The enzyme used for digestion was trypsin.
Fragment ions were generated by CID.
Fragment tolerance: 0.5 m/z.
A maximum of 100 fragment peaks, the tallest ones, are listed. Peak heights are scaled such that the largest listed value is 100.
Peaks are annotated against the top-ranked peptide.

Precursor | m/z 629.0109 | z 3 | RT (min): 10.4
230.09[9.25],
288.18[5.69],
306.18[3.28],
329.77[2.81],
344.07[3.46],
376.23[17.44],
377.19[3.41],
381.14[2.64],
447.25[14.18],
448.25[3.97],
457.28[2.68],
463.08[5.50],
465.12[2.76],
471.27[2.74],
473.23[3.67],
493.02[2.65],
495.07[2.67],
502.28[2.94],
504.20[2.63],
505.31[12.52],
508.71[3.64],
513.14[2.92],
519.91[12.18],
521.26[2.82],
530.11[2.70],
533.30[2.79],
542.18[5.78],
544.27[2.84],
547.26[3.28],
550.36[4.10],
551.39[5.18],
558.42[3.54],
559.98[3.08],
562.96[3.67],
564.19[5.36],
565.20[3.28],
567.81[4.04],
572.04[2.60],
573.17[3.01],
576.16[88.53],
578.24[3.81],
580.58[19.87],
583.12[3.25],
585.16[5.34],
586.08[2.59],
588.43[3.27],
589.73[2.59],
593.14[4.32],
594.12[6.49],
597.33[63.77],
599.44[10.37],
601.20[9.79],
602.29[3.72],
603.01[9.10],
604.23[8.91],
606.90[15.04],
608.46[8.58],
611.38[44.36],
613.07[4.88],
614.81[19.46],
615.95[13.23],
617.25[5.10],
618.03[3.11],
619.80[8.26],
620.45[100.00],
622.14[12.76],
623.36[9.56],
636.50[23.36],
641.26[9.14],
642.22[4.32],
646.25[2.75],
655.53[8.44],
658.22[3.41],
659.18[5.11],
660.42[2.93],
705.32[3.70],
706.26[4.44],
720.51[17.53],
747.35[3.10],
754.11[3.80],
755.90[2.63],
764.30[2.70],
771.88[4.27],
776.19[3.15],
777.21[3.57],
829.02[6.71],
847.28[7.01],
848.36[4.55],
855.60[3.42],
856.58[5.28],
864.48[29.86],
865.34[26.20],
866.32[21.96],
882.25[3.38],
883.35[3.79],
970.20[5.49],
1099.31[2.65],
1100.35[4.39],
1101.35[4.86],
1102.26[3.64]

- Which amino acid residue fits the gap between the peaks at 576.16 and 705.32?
  A residue mass of 129.04, that of glutamate (E), matches the observed gap of 129.16.

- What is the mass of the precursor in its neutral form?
  The m/z less the proton mass (1.00728), all multiplied by 3, is 1884.011 Da.

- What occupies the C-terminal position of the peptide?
  The residue is lysine (K).

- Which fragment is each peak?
  576.16: y3; 614.81: y10^2+; 376.23: y1; 447.25: y2; 519.91: b8^2+; 641.26: b4-17; 655.53: b11^2+; 642.22: b4-17 isotope; 448.25: y2 isotope; 705.32: y4; 344.07: b1; 377.19: y1 isotope; 502.28: b3

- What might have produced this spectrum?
  [+229.1629]-NTGRPPGEAAEEAK[+229.1629] [almost certain, 99%]

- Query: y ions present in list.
  y1, y2, y3, y4 and y10.